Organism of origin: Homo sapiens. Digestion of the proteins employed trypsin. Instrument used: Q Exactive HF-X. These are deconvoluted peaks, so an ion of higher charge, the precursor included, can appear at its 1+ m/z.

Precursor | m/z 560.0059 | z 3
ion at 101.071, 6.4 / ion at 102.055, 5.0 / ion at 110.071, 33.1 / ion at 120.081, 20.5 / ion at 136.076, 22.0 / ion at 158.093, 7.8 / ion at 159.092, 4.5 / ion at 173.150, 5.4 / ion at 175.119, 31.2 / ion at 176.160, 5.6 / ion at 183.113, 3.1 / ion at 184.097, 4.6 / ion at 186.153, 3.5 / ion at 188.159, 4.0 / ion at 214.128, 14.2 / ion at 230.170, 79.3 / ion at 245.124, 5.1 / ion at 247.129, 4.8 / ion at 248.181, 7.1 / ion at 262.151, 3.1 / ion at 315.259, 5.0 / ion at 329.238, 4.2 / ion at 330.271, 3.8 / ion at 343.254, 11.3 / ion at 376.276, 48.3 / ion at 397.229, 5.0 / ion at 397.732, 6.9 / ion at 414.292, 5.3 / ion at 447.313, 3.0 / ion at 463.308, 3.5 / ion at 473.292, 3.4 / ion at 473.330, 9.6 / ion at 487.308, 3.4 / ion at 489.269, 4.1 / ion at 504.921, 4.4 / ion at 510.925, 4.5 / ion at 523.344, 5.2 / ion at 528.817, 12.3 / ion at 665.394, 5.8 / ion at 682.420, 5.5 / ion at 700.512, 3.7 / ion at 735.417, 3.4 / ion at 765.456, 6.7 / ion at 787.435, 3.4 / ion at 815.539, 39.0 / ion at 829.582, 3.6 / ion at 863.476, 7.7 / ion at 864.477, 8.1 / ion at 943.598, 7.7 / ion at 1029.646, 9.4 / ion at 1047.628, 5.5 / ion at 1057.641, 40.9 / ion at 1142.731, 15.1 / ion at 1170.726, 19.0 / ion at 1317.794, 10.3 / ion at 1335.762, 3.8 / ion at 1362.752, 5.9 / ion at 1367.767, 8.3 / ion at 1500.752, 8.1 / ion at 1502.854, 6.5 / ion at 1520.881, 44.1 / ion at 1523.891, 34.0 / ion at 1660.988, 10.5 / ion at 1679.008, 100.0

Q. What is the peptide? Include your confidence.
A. (+229.16)-LK(+229.16)DQNIFVSR - secure, 99%

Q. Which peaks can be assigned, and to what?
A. {"imm. Q": 101.071, "imm. F": 120.081, "y1-NH3": 158.093, "y1": 175.119, "cleaved tag": 230.170, "y2-NH3": 245.124, "y2": 262.151, "a1": 315.259, "b1": 343.254, "b2": 700.512, "y6": 735.417, "b3": 815.539, "y7": 863.476, "y7 13C": 864.477, "b4": 943.598, "a5": 1029.646, "b5": 1057.641, "a6": 1142.731, "b6": 1170.726, "b7": 1317.794, "y9": 1335.762}

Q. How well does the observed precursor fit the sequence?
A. Since the calculated m/z is 560.0066, the error works out to -1.2 ppm.

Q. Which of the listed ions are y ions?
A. y1, y2, y6, y7 and y9.